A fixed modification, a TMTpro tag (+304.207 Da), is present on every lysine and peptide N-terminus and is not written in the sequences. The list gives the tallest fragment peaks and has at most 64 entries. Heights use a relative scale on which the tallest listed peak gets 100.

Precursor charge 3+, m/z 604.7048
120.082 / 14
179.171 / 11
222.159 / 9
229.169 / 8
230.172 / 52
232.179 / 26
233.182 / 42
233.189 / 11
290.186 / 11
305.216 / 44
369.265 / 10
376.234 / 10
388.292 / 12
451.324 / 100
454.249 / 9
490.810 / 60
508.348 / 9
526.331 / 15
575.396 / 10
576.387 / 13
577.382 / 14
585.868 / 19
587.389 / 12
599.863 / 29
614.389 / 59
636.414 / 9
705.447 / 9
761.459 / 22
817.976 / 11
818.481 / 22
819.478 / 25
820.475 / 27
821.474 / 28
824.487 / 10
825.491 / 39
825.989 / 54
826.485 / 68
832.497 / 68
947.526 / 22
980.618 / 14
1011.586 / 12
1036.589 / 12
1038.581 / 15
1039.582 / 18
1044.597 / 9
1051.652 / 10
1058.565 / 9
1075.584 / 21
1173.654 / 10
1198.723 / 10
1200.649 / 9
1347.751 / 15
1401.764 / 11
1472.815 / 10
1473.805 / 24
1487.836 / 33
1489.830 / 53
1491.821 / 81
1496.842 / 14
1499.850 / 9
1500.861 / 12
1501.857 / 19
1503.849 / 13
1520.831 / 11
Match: KQDAFYK
Chance of being right: 0.99
Modifications: only the fixed ones
Molecular formula: C66[13C]21H137N13[15N]6O21
Calculated monoisotopic mass: 1811.0763 Da
Explained intensity: 34%
Bonds covered: 6 of 6
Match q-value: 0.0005
Protein: MICOS complex subunit Mic19 (Chchd3, Q9CRB9)
Location: 136-142
Stretches of unproven order: none
Annotated peaks: 120.08 imm. F, 305.22 whole tag, 369.27 b(1)++, 451.32 y(1), 490.81 b(3)++, 526.33 b(4)++, 599.86 b(5)++, 614.39 y(2), 761.46 y(3), 832.50 y(4), 947.53 y(5), 980.62 b(3), 1051.65 b(4), 1058.57 y(6)-NH3, 1075.58 y(6), 1198.72 b(5)

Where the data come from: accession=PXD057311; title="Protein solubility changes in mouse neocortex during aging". In terms of species, the sample is from Mus musculus. The sample: run type: fraction series; material: neocortex; fraction: basic pH fraction 20. Enzyme used for proteolysis: trypsin. The peptide ions were fragmented by HCD; the mass spectrometer was Orbitrap Exploris 480.